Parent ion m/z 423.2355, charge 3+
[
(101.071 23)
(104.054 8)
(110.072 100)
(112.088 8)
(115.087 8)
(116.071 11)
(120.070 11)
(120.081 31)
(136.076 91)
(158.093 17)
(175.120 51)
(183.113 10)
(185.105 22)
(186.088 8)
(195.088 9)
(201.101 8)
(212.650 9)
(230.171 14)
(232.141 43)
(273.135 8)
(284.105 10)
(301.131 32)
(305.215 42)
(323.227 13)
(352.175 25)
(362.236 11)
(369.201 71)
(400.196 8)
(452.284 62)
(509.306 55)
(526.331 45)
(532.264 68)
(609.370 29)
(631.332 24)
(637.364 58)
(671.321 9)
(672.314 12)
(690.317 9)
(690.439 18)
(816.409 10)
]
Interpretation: (tmtpro)-FGQVYHGR
Chance of being right: 99%
Elemental formula: C52[13C]7H87N15[15N]2O14 | Precursor mass error: +4.2 ppm | Intensity explained: 81% | Bond coverage: 7 of 7 | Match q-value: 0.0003 | Precursor neutral mass: 1266.685 Da | Order not fixed by the main ion series: none
Fragment assignments:
Imm-H 110.072
Imm-Y 136.076
y3 369.201
y4 532.264
b1 452.284
b3 637.364
b2 509.306
y1 175.120
y2 232.141
whole tag 305.215
int. YH 301.131
Imm-F 120.081
a3 609.370
y3-NH3 352.175
y5 631.332
Imm-Q 101.071
y3(2+) 185.105
y1-NH3 158.093
y7 816.409
int. HG 195.088
int. YH-CO 273.135
int. GQ 186.088
y7-NH3(2+) 400.196
Imm-R-NH3 112.088

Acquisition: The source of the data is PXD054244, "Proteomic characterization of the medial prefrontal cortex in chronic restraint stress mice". Organism(s): Mus musculus. Sample details: material: medial prefrontal cortex. The digest was prepared with trypsin. Recorded on Orbitrap Fusion Lumos.